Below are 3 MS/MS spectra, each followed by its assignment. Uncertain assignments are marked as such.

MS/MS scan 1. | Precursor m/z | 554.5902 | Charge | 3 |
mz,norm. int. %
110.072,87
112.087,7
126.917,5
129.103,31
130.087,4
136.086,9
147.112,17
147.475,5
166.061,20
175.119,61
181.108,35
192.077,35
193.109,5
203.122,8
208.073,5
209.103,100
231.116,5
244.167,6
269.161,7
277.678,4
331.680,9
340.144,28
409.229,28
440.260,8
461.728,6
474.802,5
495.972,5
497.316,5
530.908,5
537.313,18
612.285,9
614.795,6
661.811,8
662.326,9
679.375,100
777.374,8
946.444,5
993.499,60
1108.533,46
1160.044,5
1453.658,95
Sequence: AHMVDDAQN[+0.9840]NRPHR
Conf.: very likely
Mods: deamidation on N9 | Explained intensity: 76% | Cleavages seen: 10 of 13 | Observed mass: 1660.749 Da
Labelled peaks: 175.119 -> y1, 409.229 -> y3, 679.375 -> y5, 461.728 -> y7²⁺, 993.499 -> y8, 1108.533 -> y9, 612.285 -> y10²⁺, 661.811 -> y11²⁺, 1453.658 -> y12, 530.908 -> y13³⁺, 209.103 -> b2, 340.144 -> b3, 331.680 -> y5-NH3²⁺, 777.374 -> y6-NH3, 181.108 -> a2, 203.122 -> int(MV-CO), 231.116 -> int(MV), 110.072 -> immonium H, 112.087 -> immonium R-NH3

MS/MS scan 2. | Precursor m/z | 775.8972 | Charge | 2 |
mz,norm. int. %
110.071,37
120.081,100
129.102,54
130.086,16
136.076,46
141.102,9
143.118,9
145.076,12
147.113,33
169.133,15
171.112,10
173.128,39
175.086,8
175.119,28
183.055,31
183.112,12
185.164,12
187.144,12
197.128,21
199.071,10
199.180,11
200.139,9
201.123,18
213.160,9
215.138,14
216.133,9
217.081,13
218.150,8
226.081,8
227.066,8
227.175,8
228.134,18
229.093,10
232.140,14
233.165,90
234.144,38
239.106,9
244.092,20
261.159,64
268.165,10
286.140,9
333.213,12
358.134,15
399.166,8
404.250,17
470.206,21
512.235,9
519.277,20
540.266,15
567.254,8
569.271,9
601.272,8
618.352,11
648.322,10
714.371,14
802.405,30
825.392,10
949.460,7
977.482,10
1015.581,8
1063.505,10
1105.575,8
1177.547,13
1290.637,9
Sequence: LFINNEW[+15.9949]VDAVSK
Conf.: likely
Observed mass: 1549.780 Da
Labelled peaks: 147.113 -> y1, 234.144 -> y2, 333.213 -> y3, 404.250 -> y4, 519.277 -> y5, 949.460 -> y8, 1063.505 -> y9, 1177.547 -> y10, 1290.637 -> y11, 261.159 -> b2, 129.102 -> y1-H2O, 130.086 -> y1-NH3, 216.133 -> y2-H2O, 802.405 -> y7-H2O, 233.165 -> a2, 143.118 -> int(AV-CO), 171.112 -> int(AV), 200.139 -> int(IN-CO), 226.081 -> int(NE-H2O), 228.134 -> int(IN), 229.093 -> int(NN), 244.092 -> int(NE), 286.140 -> int(VDA), 358.134 -> int(NNE), 120.081 -> immonium F

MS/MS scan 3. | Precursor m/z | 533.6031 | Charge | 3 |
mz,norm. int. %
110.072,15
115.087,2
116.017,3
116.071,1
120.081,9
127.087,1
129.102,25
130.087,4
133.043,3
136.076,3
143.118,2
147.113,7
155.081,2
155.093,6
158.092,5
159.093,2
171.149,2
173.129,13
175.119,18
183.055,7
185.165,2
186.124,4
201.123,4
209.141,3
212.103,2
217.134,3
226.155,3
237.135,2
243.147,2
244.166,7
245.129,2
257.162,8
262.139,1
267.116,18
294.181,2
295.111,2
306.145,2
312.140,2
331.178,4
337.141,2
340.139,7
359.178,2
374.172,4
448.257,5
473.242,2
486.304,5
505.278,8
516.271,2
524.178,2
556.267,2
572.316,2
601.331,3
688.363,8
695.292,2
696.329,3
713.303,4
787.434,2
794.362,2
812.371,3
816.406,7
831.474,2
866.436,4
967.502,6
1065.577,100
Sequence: HW[+15.9949]PFEVVSDGGKPK
Conf.: likely
Observed mass: 1597.787 Da
Labelled peaks: 147.113 -> y1, 244.166 -> y2, 486.304 -> y5, 601.331 -> y6, 688.363 -> y7, 787.434 -> y8, 340.139 -> b2, 713.303 -> b5, 812.371 -> b6, 129.102 -> y1-H2O, 130.087 -> y1-NH3, 226.155 -> y2-H2O, 695.292 -> b5-H2O, 794.362 -> b6-H2O, 243.147 -> int(GGK), 374.172 -> int(PFE), 473.242 -> int(PFEV), 110.072 -> immonium H, 120.081 -> immonium F, 159.093 -> immonium W

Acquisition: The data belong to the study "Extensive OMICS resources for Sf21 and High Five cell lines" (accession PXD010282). Organisms in this study: Spodoptera frugiperda and Trichoplusia ni. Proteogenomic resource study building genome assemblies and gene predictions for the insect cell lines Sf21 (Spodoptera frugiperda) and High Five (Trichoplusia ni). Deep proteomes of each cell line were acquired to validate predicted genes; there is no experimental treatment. Proteolysis was carried out with trypsin. The peak lists were processed by MaxQuant, which moves fragments of known charge to their 1+ m/z.